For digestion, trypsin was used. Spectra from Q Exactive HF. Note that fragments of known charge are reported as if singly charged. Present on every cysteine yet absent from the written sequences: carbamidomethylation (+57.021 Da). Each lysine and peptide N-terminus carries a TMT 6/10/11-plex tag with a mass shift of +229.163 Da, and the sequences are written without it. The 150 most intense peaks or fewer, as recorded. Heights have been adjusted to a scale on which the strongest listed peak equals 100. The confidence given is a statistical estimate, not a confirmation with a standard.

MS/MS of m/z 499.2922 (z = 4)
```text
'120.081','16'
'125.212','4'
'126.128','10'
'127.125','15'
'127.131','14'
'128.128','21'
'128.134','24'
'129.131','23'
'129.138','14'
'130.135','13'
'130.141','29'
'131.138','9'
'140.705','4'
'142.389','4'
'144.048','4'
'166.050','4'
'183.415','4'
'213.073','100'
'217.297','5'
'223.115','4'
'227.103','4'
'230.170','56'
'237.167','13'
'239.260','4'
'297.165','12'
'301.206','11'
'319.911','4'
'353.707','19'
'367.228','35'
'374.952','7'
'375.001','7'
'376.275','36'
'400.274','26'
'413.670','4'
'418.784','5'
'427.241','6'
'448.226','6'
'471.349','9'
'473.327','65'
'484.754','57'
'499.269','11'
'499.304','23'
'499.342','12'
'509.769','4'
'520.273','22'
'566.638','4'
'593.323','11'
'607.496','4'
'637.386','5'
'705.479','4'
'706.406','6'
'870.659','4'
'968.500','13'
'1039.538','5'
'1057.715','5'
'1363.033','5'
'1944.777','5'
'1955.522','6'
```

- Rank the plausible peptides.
  #1 HPELFDALGIAQPK, probability 99%

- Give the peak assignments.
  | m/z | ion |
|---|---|
| 120.081 | imm F |
| 126.128 | reporter |
| 127.125 | reporter |
| 127.131 | reporter |
| 128.128 | reporter |
| 128.134 | reporter |
| 129.131 | reporter |
| 129.138 | reporter |
| 130.135 | reporter |
| 130.141 | reporter |
| 131.138 | reporter |
| 227.103 | PE internal |
| 230.170 | tag ion |
| 237.167 | y2++ |
| 297.165 | b3++ |
| 353.707 | b4++ |
| 367.228 | b1 |
| 376.275 | y1 |
| 427.241 | b5++ |
| 473.327 | y2 |
| 484.754 | b6++ |
| 520.273 | b7++ |
| 593.323 | b3 |
| 706.406 | b4 |
| 968.500 | b6 |
| 1039.538 | b7 |

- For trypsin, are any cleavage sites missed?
  Zero.